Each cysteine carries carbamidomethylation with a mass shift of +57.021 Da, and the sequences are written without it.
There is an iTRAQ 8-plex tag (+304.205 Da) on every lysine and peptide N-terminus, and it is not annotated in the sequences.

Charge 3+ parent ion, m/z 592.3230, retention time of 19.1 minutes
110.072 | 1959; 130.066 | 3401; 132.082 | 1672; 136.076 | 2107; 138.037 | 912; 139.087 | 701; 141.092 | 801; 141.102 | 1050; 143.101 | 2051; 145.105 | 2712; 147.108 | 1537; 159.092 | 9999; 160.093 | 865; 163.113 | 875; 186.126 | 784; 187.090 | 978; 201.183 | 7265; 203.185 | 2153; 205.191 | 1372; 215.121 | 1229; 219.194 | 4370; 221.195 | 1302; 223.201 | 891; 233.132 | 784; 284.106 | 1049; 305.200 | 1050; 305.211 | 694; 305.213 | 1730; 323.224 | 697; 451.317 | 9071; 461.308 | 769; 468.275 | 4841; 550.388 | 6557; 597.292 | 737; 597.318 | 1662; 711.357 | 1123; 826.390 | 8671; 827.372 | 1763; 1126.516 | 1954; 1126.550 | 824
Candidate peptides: {"YENDWNVVK": "99%"}
Mods: only the fixed ones | Chemical formula: C67[13C]14H123N19[15N]2O23 | Theoretical neutral mass: 1773.9511 Da | Precursor mass error: -2.2 ppm | Order taken from the database: W5-N6
Identified fragments:
m/z 451.317: y1 +K
m/z 550.388: y2 +V
m/z 468.275: b1 +Y
m/z 597.318: b2 +E
m/z 711.357: b3 +N
m/z 826.390: b4 +D
m/z 1126.516: b6 +WN
m/z 136.076: Imm-Y
m/z 159.092: Imm-W
m/z 305.213: cleaved tag

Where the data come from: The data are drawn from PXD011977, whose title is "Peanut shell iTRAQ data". Biological source: Arachis hypogaea. Experimental condition: run type: fraction series; material: shell; extract: high-pH reversed-phase peptide fraction; itraq channels: mixed treatment conditions. Protease used: trypsin. Instrument of acquisition: TripleTOF 5600.